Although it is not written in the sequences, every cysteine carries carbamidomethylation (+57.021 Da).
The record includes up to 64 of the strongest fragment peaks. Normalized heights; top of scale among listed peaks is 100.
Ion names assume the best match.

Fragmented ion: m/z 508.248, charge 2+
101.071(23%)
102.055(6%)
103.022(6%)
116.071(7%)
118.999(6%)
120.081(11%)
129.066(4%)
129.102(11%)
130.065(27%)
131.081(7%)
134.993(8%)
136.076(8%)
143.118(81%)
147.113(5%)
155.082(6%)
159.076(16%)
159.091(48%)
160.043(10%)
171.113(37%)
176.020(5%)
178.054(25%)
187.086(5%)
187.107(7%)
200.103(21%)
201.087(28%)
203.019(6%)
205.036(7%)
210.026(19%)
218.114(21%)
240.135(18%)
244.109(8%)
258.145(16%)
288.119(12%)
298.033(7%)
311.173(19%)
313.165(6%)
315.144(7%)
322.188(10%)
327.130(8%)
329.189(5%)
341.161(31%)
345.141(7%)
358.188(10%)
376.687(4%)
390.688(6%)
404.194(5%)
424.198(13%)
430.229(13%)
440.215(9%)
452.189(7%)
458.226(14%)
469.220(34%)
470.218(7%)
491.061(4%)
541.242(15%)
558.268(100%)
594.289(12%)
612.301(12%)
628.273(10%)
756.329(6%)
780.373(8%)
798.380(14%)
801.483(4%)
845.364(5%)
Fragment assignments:
Imm-Q	101.071
Imm-E	102.055
int. SA-CO	131.081
a2	143.118
int. PG	155.082
int. SA	159.076
Imm-W	159.091
b2	171.113
y2-H2O	200.103
y2-NH3	201.087
y2	218.114
b3-H2O	240.135
int. GW	244.109
b3	258.145
int. SAE	288.119
b4-H2O	311.173
int. WQ	315.144
int. PGW	341.161
y3	404.194
a5	430.229
b5-H2O	440.215
b5	458.226
int. PGWQ	469.220
y5-NH3	541.242
y5	558.268
b7-H2O	594.289
b7	612.301
b8-H2O	780.373
b8	798.380
Best match: GLSAEPGWQA (very strong, 99%)
Share of listed intensity explained: 68%
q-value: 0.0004
Protein: Chromogranin-A (CHGA, P10645)
Taxon: Homo sapiens
Order not shown by the fragments: G1-L2, A4-E5, P6-G7, Q9-A10

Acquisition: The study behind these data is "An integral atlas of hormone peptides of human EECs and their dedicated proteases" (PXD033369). In terms of species, the sample is from Homo sapiens. Sample details: genotype: wild type. Protein cleavage by trypsin. MS instrument: Orbitrap Exploris 480.